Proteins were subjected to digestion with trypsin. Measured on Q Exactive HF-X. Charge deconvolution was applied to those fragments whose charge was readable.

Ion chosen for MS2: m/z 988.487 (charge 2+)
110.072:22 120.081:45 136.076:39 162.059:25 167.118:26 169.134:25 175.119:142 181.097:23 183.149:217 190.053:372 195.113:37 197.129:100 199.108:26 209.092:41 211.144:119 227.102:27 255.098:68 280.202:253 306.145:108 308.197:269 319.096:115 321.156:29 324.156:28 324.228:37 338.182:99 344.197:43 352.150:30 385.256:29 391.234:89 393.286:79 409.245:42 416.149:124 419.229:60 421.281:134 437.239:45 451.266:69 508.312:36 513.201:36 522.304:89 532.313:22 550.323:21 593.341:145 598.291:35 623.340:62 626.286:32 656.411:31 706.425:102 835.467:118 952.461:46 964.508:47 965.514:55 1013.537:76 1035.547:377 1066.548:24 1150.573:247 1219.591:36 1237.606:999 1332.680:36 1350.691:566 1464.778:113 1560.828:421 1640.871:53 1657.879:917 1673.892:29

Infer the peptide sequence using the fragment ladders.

The precursor at m/z 988.487, charge 2+, has a neutral mass of 1974.959 Da.

The y-ion series, read from the C-terminus, with a start of 19.018 (water plus a proton):
y1 175.119: +156.101 = R
y2 338.182: +163.063 = Y
y3 451.266: +113.084 = L/I
y4 522.304: +71.038 = A
y5 593.341: +71.037 = A
y6 706.425: +113.084 = L/I
y7 835.467: +129.042 = E
y8 964.508: +129.041 = E
y9 1035.547: +71.039 = A
y10 1150.573: +115.026 = D
y11 1237.606: +87.033 = S
y12 1350.691: +113.085 = L/I
y14 1560.828: +210.137 = a gap, perhaps L/I + P
y15 1657.879: +97.051 = P
Remaining mass between the last y ion and MH+: 318.09 = a gap, left open

b series | from N-terminus | start H+ (1.007):
b1 190.053: +189.046 = M(+15.99) with the terminal +42.01
b2 319.096: +129.043 = E
b3 416.149: +97.053 = P
b4 513.201: +97.052 = P
b5 626.286: +113.085 = L/I

We match the spectrum to [+42.0106]-M[+15.9949]EPPLLSDAEEIAALYR, calculated mass 1974.961 Da. The mass differences alone cannot distinguish L from I.

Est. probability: 99%
Peaks accounted for: 175.119 [y1] | 338.182 [y2] | 451.266 [y3] | 522.304 [y4] | 593.341 [y5] | 706.425 [y6] | 835.467 [y7] | 964.508 [y8] | 1035.547 [y9] | 1150.573 [y10] | 1237.606 [y11] | 1350.691 [y12] | 1560.828 [y14] | 1657.879 [y15] | 190.053 [b1] | 319.096 [b2] | 416.149 [b3] | 513.201 [b4] | 626.286 [b5] | 321.156 [y2-NH3] | 1219.591 [y11-H2O] | 1332.680 [y12-H2O] | 255.098 [b2-CH4SO] | 352.150 [b3-CH4SO] | 162.059 [a1] | 598.291 [a5] | 167.118 [int. PP-CO] | 183.149 [int. PL-CO] | 195.113 [int. PP] | 199.108 [int. EP-CO] | 209.092 [int. EP-H2O] | 211.144 [int. PL] | 227.102 [int. EP] | 306.145 [int. EPP-H2O] | 308.197 [int. PPL] | 324.156 [int. EPP] | 324.228 [int. PLL] | 419.229 [int. AALY] | 421.281 [int. PPLL] | 437.239 [int. EPPL] | 508.312 [int. PPLLS] | 623.340 [int. PPLLSD] | 136.076 [Y immonium] | 965.514 [y8 isotope]